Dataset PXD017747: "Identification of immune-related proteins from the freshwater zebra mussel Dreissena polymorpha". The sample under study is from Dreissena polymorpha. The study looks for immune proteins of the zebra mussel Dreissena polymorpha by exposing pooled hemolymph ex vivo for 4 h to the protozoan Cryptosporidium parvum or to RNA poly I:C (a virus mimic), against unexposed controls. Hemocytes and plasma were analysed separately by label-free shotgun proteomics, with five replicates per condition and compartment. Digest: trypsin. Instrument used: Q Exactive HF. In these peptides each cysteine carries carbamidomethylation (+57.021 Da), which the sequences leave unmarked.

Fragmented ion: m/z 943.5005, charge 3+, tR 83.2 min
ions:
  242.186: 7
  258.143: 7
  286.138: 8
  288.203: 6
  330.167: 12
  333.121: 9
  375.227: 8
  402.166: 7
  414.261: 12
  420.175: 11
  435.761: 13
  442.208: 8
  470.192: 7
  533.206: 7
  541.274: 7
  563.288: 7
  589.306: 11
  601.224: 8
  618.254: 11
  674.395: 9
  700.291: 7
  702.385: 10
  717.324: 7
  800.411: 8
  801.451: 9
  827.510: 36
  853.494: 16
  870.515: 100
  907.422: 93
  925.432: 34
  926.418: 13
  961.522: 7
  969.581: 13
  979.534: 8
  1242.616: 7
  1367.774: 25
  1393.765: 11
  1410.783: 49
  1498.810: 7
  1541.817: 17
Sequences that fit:
1) DGISNMVISEIKMPTGWVPVK[Carbamyl]QSLR (confidence 40%)
Peak assignments:
ion	m/z
y2	288.203
y5	674.395
y7	870.515
y7 2+	435.761
y8	969.581
y12	1410.783
y13	1541.817
b3	286.138
b6	618.254
b7	717.324
y7-NH3	853.494
y12-NH3	1393.765
b5-NH3	470.192
b6-NH3	601.224
b7-NH3	700.291
a3	258.143
internal-IK	242.186
internal-ISE	330.167
internal-SNM	333.121
internal-PTGW	442.208
internal-PTGWV	541.274